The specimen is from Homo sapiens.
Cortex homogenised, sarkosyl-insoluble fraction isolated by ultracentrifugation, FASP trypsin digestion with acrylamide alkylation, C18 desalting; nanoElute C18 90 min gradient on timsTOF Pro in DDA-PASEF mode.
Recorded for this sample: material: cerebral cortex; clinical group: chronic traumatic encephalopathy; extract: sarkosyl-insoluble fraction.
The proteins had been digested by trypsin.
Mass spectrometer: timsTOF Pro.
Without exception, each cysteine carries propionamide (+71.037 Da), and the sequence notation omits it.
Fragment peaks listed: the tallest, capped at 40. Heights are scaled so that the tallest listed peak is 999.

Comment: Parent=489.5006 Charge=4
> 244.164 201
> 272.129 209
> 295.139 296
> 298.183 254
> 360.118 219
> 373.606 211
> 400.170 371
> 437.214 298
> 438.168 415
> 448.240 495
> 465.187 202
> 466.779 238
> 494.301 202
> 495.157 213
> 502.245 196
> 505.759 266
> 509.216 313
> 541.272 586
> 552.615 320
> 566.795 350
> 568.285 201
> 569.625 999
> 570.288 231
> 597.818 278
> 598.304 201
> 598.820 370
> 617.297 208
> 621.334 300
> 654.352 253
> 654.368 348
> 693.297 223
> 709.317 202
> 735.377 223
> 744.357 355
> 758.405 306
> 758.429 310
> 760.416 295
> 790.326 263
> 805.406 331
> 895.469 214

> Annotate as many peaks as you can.
y15+++: 569.625
y10++: 541.272
y8++: 448.240
y14++: 805.406
y7: 758.405
int(LADH): 437.214
y11++: 597.818
y9++: 505.759
y12++: 654.352
y8: 895.469

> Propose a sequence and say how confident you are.
FTPCQLLADHANSPNKK
Confidence in the match: 99%
Other contenders: nothing close

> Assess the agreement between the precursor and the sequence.
The calculated m/z is 489.5005, so the error is +0.1 ppm.